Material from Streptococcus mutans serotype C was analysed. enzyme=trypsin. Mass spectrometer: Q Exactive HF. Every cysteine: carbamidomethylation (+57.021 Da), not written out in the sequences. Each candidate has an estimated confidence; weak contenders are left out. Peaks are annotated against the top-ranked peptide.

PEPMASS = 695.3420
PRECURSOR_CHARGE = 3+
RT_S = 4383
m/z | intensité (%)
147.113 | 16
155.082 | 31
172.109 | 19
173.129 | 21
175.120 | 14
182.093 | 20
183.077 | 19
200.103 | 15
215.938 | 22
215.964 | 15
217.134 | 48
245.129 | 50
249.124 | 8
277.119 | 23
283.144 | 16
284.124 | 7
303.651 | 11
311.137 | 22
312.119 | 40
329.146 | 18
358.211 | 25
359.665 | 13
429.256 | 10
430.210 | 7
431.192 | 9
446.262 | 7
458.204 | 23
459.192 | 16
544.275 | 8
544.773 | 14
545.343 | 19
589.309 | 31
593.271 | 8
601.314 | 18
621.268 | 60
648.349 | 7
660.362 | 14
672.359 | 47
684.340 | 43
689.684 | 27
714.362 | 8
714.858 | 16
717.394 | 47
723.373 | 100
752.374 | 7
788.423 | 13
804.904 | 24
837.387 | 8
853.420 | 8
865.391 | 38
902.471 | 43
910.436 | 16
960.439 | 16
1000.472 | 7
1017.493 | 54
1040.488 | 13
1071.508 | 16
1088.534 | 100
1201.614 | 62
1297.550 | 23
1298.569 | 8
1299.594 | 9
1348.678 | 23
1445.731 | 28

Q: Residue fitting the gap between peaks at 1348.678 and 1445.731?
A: The gap equals 97.053 and corresponds to proline (P), which has a residue mass of 97.053.

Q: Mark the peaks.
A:
ion	m/z
y1+	147.113
y4+	545.343
y5+	660.362
y6+	788.423
y7+	902.471
y8+	1017.493
y9+	1088.534
y9++	544.773
y10+	1201.614
y10++	601.314
y11+	1348.678
y12+	1445.731
y12++	723.373
y13++	804.904
b2+	200.103
b3+	329.146
y8-NH3+	1000.472
y9-NH3+	1071.508
y12-H2O++	714.362
y12-NH3++	714.858
b2-H2O+	182.093
b2-NH3+	183.077
b3-H2O+	311.137
b3-NH3+	312.119
b4-H2O+	458.204
b4-NH3+	459.192
b5-H2O+	621.268
b7-H2O+	865.391
b16-H2O++	960.439
a2+	172.109
int(PF-CO)	217.134
int(PF)	245.129
int(EF-CO)	249.124
int(EF)	277.119
int(PFL)	358.211
int(PFLAD)	544.275

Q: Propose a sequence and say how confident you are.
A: QAEFYPFLADNQDRIEK, very high
Likely also present: RVFADYTGEEELPELEGK/3 at m/z 694.67, with y4+ 446.262, b5+ 589.309, y6+ 672.359, b6+ 752.374, b7+ 853.420, b8+ 910.436